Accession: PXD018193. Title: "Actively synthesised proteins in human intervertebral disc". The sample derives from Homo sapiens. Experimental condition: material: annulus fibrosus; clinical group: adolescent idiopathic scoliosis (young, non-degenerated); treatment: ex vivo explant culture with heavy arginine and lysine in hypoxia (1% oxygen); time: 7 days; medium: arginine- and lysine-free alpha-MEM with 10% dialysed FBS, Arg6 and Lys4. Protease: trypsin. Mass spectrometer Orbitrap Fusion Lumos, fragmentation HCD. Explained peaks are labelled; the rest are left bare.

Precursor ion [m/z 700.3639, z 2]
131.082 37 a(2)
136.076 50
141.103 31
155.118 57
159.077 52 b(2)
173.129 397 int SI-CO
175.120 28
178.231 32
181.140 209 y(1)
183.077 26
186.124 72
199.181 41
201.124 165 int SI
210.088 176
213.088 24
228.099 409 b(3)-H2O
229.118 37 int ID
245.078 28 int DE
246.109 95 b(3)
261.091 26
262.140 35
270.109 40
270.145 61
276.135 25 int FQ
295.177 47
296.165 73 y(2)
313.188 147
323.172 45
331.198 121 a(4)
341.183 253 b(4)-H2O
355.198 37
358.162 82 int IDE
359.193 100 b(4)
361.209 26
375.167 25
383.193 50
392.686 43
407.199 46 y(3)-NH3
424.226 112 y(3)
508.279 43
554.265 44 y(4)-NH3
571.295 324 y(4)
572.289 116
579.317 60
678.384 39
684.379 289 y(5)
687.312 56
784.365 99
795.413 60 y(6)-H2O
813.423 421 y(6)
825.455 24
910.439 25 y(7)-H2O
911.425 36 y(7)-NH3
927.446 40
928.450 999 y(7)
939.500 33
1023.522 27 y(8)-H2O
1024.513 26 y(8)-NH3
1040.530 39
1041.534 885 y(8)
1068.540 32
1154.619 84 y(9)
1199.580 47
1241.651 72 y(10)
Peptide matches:
1. ASSIIDELFQDR(+6) (almost certain, 99%)
Mods: a heavy SILAC label on R12
Monoisotopic mass: 1398.7086 Da
Precursor error: +3.3 ppm
Backbone bonds with an ion: 10 of 11
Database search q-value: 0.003
Species: Homo sapiens
Measured neutral mass: 1398.713 Da